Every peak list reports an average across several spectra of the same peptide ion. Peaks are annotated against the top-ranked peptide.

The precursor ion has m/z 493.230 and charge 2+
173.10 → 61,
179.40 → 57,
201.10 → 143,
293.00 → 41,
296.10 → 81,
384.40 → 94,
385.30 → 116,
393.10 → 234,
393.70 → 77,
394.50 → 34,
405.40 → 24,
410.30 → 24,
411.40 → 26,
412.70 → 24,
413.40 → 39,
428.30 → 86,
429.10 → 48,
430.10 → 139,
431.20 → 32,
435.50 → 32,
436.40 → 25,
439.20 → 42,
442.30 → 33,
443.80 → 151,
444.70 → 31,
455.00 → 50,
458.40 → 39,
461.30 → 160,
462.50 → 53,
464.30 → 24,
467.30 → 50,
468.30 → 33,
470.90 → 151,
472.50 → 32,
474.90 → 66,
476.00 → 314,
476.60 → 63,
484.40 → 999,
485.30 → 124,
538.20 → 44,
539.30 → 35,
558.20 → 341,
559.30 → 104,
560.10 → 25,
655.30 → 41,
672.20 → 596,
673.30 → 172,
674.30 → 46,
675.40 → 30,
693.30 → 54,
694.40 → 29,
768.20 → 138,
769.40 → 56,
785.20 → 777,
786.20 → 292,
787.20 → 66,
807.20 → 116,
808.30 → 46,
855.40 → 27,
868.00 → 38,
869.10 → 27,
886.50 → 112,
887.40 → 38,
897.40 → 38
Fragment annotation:
293.00: y2 +NC[Carbamidomethyl]
430.10: y3 +H
558.20: y5 +GA
672.20: y6 +N
785.20: y7 +I
393.10: y7²⁺
886.50: y8 +T
443.80: y8²⁺
201.10: b2 +VT
428.30: b4 +IN
693.30: b7 +GAH
655.30: y6-NH3
768.20: y7-NH3
296.10: b3-H2O
410.30: b4-H2O
467.30: b5-H2O
538.20: b6-H2O
173.10: a2
484.40: precursor-H2O²⁺
431.20: y3 isotope
559.30: y5 isotope
673.30: y6 isotope
694.40: b7 isotope
786.20: y7 isotope
887.40: y8 isotope
Putative IDs: {"VTINGAHNC[Carbamidomethyl]": "99%"}
Theoretical neutral mass: 984.4447 Da
Source protein: Nucleoid-associated protein YbaB (ybaB, P0A8B5)
Protein's organism: Escherichia coli
Residues the ladder does not order: G5-A6, N8-C9

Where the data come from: Organism(s): Escherichia coli. Fragmentation was done with CID. Expect fragment mass errors of up to 0.5 m/z.